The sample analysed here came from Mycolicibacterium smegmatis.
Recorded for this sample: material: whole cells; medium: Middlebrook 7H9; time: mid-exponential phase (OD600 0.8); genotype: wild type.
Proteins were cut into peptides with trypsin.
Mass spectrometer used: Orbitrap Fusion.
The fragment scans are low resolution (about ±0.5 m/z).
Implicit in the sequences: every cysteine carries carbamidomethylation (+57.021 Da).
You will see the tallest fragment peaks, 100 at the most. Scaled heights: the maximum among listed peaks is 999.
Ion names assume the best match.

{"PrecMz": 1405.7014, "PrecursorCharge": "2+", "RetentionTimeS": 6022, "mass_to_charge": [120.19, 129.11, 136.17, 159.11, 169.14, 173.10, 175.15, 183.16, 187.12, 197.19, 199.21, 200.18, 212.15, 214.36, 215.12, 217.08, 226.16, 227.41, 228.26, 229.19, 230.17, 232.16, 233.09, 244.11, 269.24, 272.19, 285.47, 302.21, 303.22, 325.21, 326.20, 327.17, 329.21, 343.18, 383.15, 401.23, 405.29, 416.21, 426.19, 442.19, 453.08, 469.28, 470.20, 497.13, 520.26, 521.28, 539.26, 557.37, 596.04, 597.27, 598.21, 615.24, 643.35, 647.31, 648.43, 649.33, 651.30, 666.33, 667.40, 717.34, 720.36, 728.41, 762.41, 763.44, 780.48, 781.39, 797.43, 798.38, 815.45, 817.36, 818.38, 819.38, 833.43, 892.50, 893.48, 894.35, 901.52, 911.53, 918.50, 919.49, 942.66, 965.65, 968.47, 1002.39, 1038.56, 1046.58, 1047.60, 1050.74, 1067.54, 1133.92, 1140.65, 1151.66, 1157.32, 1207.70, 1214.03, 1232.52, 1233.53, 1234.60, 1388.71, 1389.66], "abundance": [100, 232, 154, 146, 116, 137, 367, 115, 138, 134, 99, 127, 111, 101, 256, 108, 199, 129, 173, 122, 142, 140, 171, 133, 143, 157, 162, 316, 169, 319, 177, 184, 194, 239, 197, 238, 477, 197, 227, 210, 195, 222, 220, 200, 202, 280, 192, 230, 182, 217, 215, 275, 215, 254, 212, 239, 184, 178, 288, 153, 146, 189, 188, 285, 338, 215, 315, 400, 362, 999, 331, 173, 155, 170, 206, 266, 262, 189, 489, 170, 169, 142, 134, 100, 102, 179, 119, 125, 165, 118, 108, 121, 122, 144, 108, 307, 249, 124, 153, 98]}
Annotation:
ion	m/z
y1	175.15
y3	405.29
y4	520.26
y5	649.33
y6	720.36
y7	817.36
y8	918.50
y9	1046.58
y10	1232.52
y12	1388.71
y16²⁺	893.48
b2	215.12
b4	442.19
b5	557.37
b7	728.41
b8	815.45
b2-H2O	197.19
b5-H2O	539.26
b6-NH3	597.27
b8-H2O	797.43
b8-NH3	798.38
b9-NH3	911.53
a2	187.12
Imm-W	159.11
y7+i	818.38
y8+i	919.49
y9+i	1047.60
y10+i	1233.53
y12+i	1389.66
Top hit: ITLNDGNSIPQVGLGVWQTPAEDTER (0.99)
Mods: none; Elemental formula: C121H192N34O43; Error: -0.0 ppm; Explained intensity: 38%; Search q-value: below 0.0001; Order not shown by the fragments: I1-T2, L3-N4, G6-N7, I9-P10, Q11-L14, G15-V16, T24-E25